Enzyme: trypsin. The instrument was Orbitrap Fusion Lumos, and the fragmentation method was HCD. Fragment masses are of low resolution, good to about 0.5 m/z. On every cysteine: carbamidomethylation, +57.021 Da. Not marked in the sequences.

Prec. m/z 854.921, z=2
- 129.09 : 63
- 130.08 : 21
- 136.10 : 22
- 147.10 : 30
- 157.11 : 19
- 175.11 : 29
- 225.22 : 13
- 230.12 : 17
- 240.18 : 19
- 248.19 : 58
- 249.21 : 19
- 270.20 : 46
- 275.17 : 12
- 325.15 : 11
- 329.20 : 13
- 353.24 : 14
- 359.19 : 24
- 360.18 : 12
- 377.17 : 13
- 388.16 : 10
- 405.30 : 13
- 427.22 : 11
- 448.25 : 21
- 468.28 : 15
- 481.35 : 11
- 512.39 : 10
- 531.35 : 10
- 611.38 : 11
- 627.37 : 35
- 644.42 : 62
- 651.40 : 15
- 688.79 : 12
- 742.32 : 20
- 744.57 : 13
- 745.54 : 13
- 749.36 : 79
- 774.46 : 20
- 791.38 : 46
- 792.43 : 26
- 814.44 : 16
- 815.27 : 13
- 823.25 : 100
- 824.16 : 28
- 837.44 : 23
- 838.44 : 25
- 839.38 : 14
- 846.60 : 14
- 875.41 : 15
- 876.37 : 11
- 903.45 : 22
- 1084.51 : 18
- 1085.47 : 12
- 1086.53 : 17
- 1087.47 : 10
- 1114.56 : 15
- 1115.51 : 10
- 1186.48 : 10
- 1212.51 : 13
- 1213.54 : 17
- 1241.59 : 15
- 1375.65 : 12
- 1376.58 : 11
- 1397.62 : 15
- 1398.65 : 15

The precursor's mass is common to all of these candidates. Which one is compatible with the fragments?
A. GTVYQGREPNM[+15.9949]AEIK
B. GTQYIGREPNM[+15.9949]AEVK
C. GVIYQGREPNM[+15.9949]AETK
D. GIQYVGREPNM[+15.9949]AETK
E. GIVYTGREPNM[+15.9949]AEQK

The answer is C.

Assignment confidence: 99%
Peak identities:
| m/z | ion |
|---|---|
| 129.09 | a2 |
| 136.10 | imm Y |
| 147.10 | y1 |
| 157.11 | b2 |
| 230.12 | y2-18 |
| 248.19 | y2 |
| 270.20 | b3 |
| 359.19 | y3-18 |
| 377.17 | y3 |
| 405.30 | a4 |
| 448.25 | y4 |
| 468.28 | y8^2 |
| 774.46 | b7 |
| 903.45 | b8 |
| 1114.56 | b10 |
| 1115.51 | b10 13C |